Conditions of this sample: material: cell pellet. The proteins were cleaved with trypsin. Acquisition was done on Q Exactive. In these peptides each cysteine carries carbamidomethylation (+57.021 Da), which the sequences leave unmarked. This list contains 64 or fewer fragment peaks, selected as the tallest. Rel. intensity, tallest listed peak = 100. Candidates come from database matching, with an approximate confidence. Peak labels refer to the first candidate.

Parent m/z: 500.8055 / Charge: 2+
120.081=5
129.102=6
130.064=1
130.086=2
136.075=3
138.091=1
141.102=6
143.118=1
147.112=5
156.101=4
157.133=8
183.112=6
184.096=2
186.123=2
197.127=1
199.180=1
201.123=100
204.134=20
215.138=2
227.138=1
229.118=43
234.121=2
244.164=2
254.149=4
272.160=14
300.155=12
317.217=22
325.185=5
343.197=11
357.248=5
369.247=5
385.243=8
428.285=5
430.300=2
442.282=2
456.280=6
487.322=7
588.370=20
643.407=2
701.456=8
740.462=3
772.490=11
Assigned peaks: 147.112 [y(1) +K], 204.134 [y(2) +G], 317.217 [y(3) +I], 430.300 [y(4) +I], 487.322 [y(5) +G], 244.164 [y(5) 2+], 588.370 [y(6) +T], 701.456 [y(7) +I], 772.490 [y(8) +A], 229.118 [b(2) +DL], 300.155 [b(3) +A], 129.102 [y(1)-H2O], 130.086 [y(1)-NH3], 186.123 [y(2)-H2O], 201.123 [a(2)], 272.160 [a(3)], 197.127 [int. IT-H2O], 215.138 [int. IT], 343.197 [int. AITG], 385.243 [int. ITGI]
Sequence: DLAITGIIGK
ID confidence: 0.99
Modified residues: none
Precursor mass error: +0.0 ppm
Matched intensity: 80%
Order not shown by the fragments: D1-L2